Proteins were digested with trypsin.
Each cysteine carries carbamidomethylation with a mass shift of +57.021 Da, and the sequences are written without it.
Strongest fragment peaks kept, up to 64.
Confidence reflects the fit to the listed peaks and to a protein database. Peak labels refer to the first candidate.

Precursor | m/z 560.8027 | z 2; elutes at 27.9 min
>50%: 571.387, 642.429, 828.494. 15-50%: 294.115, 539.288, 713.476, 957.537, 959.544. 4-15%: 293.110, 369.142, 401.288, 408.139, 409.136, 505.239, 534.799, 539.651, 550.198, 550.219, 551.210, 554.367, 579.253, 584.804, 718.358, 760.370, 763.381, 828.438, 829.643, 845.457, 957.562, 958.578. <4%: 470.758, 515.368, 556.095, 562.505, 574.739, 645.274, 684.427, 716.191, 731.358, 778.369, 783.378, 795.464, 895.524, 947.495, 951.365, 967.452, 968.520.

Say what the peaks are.
401.288 [y3], 571.387 [y5], 642.429 [y6], 713.476 [y7], 828.494 [y8], 957.537 [y9], 293.110 [b2], 408.139 [b3], 550.219 [b5], 554.367 [y5-NH3], 470.758 [y9-NH3²⁺]

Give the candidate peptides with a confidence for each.
YEDAAGILLR (firm, 99%)

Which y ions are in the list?
y3, y5, y6, y7, y8 and y9.

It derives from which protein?
Gamma-soluble NSF attachment protein (LOC104243487, A0A1U7XYD1, Nicotiana sylvestris), residues 166 to 175; the same sequence is also encoded elsewhere (other genes: 3).

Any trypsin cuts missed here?
Zero missed sites.

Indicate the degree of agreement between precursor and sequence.
The expected m/z is 560.8035, making the error -1.4 ppm.